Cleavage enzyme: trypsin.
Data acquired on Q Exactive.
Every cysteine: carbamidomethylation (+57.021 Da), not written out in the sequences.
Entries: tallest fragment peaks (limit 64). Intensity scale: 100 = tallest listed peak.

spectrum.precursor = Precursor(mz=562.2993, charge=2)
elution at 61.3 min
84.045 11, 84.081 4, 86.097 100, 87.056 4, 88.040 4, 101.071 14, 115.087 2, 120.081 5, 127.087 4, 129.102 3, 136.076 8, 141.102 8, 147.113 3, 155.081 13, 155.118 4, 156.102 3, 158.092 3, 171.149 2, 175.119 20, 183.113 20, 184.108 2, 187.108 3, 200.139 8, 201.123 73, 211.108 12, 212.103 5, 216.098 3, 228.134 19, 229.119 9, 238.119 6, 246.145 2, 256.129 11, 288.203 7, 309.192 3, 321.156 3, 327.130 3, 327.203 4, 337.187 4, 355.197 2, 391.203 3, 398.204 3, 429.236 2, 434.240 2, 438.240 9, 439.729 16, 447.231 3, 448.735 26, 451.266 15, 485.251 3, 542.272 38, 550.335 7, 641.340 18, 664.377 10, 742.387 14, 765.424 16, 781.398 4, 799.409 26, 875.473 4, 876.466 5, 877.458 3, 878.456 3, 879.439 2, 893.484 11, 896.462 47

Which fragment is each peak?
86.097 [immonium L/I] | 201.123 [int(TV)] | 896.462 [y8] | 542.272 [y4] | 799.409 [y7] | 448.735 [y8^2+] | 183.113 [int(TV-H2O)] | 175.119 [y1] | 228.134 [b2] | 641.340 [y5] | 439.729 [y8-H2O^2+] | 742.387 [y6] | 155.081 [int(PG)] | 211.108 [b2-NH3] | 256.129 [int(PGT)] | 136.076 [immonium Y] | 200.139 [a2] | 238.119 [int(PGT-H2O)] | 212.103 [int(NP)] | 120.081 [immonium F] | 127.087 [int(PG-CO)] | 87.056 [immonium N] | 781.398 [y7-H2O] | 485.251 [y3] | 878.456 [y8-H2O] | 321.156 [y2-NH3] | 391.203 [y7-H2O^2+] | 158.092 [y1-NH3] | 879.439 [y8-NH3] | 184.108 [int(NP-CO)] | 355.197 [int(PGTV)]

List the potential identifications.
  INPGTVGFYR: 99%

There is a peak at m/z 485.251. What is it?
Peak m/z 485.251 -> y3: the last 3 residues (FYR), charge 1+.